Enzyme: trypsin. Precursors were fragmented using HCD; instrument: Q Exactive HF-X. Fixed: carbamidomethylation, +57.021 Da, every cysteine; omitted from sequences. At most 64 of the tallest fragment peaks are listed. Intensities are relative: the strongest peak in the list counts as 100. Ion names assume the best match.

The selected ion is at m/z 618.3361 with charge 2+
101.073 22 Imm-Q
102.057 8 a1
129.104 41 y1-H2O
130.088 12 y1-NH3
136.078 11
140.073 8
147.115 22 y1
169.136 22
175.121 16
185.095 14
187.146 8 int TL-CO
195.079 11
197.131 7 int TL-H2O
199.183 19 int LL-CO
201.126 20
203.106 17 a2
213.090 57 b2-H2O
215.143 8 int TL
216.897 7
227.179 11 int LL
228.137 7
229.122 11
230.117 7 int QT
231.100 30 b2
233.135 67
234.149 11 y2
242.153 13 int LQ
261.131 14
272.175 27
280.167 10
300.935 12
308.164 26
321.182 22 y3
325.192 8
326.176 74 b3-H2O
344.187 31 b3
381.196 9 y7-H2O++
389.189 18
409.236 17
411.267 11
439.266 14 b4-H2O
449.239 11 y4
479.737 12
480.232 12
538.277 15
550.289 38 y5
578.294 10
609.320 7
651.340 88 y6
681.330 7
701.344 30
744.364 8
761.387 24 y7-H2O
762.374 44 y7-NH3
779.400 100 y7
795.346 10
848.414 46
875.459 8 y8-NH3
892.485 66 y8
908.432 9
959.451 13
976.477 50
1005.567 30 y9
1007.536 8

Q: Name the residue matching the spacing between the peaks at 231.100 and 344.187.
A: A residue mass of 113.084, that of leucine or isoleucine (L/I), matches the observed gap of 113.087.

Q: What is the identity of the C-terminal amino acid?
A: Residue: lysine (K).

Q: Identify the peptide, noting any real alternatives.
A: ETLLQTTQSSK, 0.99
Further peaks fit a co-eluting peptide: M(ox)IQFYEHPR (2+), giving y1 at 175.121, b2 at 261.131, y2 at 272.175, b3 at 389.189, y3 at 409.236, y4 at 538.277, y5 at 701.344, y6 at 848.414, y7 at 976.477